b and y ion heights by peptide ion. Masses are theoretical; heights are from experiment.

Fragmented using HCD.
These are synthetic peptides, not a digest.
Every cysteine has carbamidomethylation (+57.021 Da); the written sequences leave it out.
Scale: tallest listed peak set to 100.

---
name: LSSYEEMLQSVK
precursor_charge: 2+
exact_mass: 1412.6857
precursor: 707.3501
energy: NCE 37
mz: [147.11, 201.12, 246.18, 333.21, 461.27, 574.36, 705.40, 834.44, 840.34, 963.48, 1126.54, 1213.58, 1300.61]
height: [78, 87, 25, 97, 72, 75, 63, 95, 7, 100, 30, 32, 28]
annotation: ["y1", "b2", "y2", "y3", "y4", "y5", "y6", "y7", "b7", "y8", "y9", "y10", "y11"]

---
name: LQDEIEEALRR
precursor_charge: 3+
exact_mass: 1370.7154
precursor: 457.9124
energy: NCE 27
mz: [175.12, 242.15, 258.17, 322.70, 357.18, 387.22, 443.76, 508.28, 565.79, 629.82, 644.38, 773.43]
height: [7, 14, 3, 4, 2, 5, 8, 17, 100, 37, 2, 2]
annotation: ["y1", "b2", "y4^2", "y5^2", "b3", "y6^2", "y7^2", "y8^2", "y9^2", "y10^2", "y5", "y6"]

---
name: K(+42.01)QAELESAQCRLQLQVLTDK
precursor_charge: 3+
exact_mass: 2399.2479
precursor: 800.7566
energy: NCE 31
mz: [147.11, 262.14, 299.17, 352.20, 363.19, 370.21, 476.27, 499.25, 575.34, 612.34, 672.32, 687.38, 703.40, 728.86, 741.38, 751.41, 786.93, 792.89, 816.48, 830.45, 849.44, 894.97, 944.54, 951.51, 1016.03, 1051.55, 1057.63, 1115.58, 1373.76, 1501.82, 1659.88]
height: [11, 16, 55, 1, 29, 20, 21, 9, 10, 1, 1, 3, 6, 3, 2, 4, 6, 3, 5, 23, 1, 23, 1, 34, 31, 100, 3, 16, 1, 1, 1]
annotation: ["y1", "y2", "b2", "y6^2", "y3", "b3", "y4", "b4", "y5", "b5", "b11^2", "y11^2", "y6", "b12^2", "b6", "y12^2", "y13^2", "b13^2", "y7", "y14^2", "b14^2", "y15^2", "y8", "y16^2", "y17^2", "y18^2", "y9", "y19^2", "y11", "y12", "y14"]

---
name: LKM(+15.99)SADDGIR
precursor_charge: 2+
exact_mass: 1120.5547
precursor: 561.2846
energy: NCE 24
mz: [175.12, 242.19, 345.22, 389.22, 440.70, 460.25, 476.25, 504.74, 547.29, 575.28, 646.32, 662.32, 733.35, 777.34, 880.38, 947.45]
height: [6, 49, 22, 14, 6, 17, 2, 34, 2, 8, 7, 14, 36, 14, 100, 5]
annotation: ["y1", "b2", "y3", "b3", "y8^2", "y4", "b4", "y9^2", "b5", "y5", "y6", "b6", "y7", "b7", "y8", "b9"]

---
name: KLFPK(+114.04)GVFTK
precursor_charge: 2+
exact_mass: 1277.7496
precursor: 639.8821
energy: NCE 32
mz: [147.11, 242.19, 248.16, 389.25, 395.23, 445.76, 494.30, 519.29, 551.32, 728.45, 793.46, 884.54, 890.51, 1031.60, 1037.58, 1132.65, 1150.66]
height: [14, 13, 13, 22, 10, 19, 2, 24, 15, 3, 7, 9, 100, 10, 58, 7, 18]
annotation: ["y1", "b2", "y2", "b3", "y3", "y7^2", "y4", "y8^2", "y5", "b5", "y6", "b7", "y7", "b8", "y8", "b9", "y9"]

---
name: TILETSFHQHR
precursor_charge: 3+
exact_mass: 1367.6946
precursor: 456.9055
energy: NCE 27
mz: [175.12, 215.14, 289.15, 312.18, 362.69, 406.20, 440.24, 456.73, 521.25, 577.30, 577.79, 634.33, 645.35, 724.36, 811.40, 912.44, 1041.49]
height: [9, 25, 3, 5, 2, 5, 8, 33, 18, 10, 100, 5, 2, 4, 4, 10, 1]
annotation: ["y1", "b2", "y4^2", "y2", "y5^2", "y6^2", "y3", "y7^2", "y8^2", "y4", "y9^2", "y10^2", "b6", "y5", "y6", "y7", "y8"]

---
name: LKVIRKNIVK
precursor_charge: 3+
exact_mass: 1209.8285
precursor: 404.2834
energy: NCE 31
mz: [147.11, 242.19, 246.18, 341.25, 426.79, 435.80, 483.33, 485.33, 532.87, 549.38, 757.50, 852.58, 870.59, 969.66]
height: [30, 7, 11, 3, 12, 14, 4, 100, 4, 76, 1, 5, 3, 2]
annotation: ["y1", "b2", "y2", "b3", "b7^2", "y7^2", "b8^2", "y8^2", "b9^2", "y9^2", "y6", "b7", "y7", "y8"]

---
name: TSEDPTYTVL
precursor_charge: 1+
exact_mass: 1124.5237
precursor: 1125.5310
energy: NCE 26
mz: [433.16, 631.26, 693.38, 794.32, 895.37, 994.44]
height: [13, 28, 69, 100, 74, 66]
annotation: ["b4", "b6", "y6", "b7", "b8", "b9"]

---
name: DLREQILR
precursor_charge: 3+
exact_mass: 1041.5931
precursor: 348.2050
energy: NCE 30
mz: [175.12, 193.11, 229.12, 288.20, 385.22, 401.29, 407.75, 464.29, 514.26, 529.35, 642.32, 658.39]
height: [63, 1, 6, 100, 11, 34, 77, 20, 11, 8, 16, 8]
annotation: ["y1", "b3^2", "b2", "y2", "b3", "y3", "y6^2", "y7^2", "b4", "y4", "b5", "y5"]